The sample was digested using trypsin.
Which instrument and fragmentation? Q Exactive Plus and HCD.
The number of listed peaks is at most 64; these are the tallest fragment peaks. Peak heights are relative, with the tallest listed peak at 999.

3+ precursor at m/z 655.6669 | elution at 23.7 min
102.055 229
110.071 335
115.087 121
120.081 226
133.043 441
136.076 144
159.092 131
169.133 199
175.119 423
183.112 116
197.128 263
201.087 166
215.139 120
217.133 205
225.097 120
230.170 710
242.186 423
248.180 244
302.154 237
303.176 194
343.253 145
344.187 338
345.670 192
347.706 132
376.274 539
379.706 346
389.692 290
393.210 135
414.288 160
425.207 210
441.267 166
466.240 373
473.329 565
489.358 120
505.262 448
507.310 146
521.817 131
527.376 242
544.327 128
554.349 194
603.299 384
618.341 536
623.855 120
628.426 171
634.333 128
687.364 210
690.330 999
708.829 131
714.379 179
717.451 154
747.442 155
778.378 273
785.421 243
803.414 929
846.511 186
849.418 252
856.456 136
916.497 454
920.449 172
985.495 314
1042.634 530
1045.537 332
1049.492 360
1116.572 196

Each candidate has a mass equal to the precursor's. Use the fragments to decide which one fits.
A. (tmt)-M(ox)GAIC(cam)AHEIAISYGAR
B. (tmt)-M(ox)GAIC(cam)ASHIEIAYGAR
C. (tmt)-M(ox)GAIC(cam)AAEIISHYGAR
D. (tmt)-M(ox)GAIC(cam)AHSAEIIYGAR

C

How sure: high
Peak assignments:
102.055  imm(E)
110.071  imm(H)
133.043  imm(C(cam))
136.076  imm(Y)
175.119  y1
201.087  AE internal
225.097  SH internal
230.170  tag ion
302.154  y5++
303.176  y3
345.670  y6++
393.210  y7-H2O++
441.267  b3-CH4SO
466.240  y4
505.262  b3
554.349  b4-CH4SO
603.299  y5
618.341  b4
634.333  parent-CH4SO+++
690.330  y6
714.379  b5-CH4SO
778.378  b5
785.421  b6-CH4SO
803.414  y7
849.418  b6
856.456  b7-CH4SO
916.497  y8
920.449  b7
985.495  b8-CH4SO
1045.537  y9
1049.492  b8
1116.572  y10